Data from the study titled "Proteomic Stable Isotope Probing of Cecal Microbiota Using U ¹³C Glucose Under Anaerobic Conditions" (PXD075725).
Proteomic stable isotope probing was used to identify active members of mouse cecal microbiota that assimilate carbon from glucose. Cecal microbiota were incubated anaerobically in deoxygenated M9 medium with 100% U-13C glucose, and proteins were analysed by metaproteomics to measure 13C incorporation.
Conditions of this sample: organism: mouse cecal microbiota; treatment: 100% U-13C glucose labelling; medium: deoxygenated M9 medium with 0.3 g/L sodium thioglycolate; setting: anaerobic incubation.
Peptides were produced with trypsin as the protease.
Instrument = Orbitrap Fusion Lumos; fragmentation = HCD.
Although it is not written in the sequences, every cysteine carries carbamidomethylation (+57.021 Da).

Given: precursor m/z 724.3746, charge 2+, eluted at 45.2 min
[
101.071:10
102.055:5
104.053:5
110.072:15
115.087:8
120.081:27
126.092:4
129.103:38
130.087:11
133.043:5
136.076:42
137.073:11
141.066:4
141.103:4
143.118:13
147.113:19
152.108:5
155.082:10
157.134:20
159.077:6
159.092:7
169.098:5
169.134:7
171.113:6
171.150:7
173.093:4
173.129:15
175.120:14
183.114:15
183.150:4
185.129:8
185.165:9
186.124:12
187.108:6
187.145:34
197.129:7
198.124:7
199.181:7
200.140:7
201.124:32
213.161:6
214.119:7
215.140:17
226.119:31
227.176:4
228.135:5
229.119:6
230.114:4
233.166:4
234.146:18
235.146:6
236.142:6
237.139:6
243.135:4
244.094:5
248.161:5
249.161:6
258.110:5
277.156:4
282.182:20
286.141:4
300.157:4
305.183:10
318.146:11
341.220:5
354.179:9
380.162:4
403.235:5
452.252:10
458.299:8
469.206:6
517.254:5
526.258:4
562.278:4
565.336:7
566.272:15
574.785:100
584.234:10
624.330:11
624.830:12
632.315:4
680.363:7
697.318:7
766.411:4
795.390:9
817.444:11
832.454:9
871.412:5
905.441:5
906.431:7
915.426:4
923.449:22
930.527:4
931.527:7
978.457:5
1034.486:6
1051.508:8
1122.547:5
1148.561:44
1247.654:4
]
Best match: ISVPQQDDIFASK
Confidence: secure, 99%
Modifications: none; Formula: C64H102N16O22; Monoisotopic mass: 1446.7355 Da; Bond coverage: 11 of 12; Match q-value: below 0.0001; Observed mass: 1446.735 Da; Order not shown by the fragments: I1-S2
Annotated peaks: 101.071 = imm(Q), 120.081 = imm(F), 129.103 = y1-H2O, 130.087 = y1-NH3, 147.113 = y1, 173.129 = a2, 183.114 = b2-H2O, 201.124 = b2, 234.146 = y2, 282.182 = b3-H2O, 305.183 = y3, 354.179 = internal PQQ, 452.252 = y4, 469.206 = internal PQQD, 517.254 = y9-H2O²⁺, 526.258 = y9²⁺, 565.336 = y5, 566.272 = y10-NH3²⁺, 574.785 = y10²⁺, 584.234 = internal PQQDD, 680.363 = y6, 697.318 = internal PQQDDI, 795.390 = y7, 905.441 = y8-H2O, 906.431 = y8-NH3, 923.449 = y8, 1034.486 = y9-NH3, 1051.508 = y9, 1148.561 = y10